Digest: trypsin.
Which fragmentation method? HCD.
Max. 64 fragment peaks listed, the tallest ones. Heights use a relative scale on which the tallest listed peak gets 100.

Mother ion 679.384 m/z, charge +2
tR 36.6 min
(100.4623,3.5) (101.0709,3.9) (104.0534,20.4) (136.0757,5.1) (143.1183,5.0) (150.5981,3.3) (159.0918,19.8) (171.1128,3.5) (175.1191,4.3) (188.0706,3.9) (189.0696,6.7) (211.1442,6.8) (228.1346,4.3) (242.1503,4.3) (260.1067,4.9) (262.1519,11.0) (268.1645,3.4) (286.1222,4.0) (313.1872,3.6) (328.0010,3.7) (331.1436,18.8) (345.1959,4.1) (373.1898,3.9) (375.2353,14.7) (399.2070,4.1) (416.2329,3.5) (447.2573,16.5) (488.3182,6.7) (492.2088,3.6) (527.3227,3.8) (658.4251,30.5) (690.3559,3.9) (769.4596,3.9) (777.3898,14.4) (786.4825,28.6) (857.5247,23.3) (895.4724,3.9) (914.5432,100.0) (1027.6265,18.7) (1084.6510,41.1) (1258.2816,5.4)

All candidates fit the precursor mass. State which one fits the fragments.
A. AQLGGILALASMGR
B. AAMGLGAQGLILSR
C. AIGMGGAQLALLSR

It is B, AAMGLGAQGLILSR.

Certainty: confident, 99%
Fragment matches:
175.1191 y1
262.1519 y2
375.2353 y3
488.3182 y4
658.4251 y6
786.4825 y7
857.5247 y8
914.5432 y9
1027.6265 y10
1084.6510 y11
331.1436 b4
769.4596 y7-NH3
143.1183 int(GL-CO)
171.1128 int(GL)
189.0696 int(MG)
228.1346 int(GLG)
242.1503 int(LGA)
260.1067 int(AMG)
373.1898 int(AMGL)
101.0709 imm. Q
104.0534 imm. M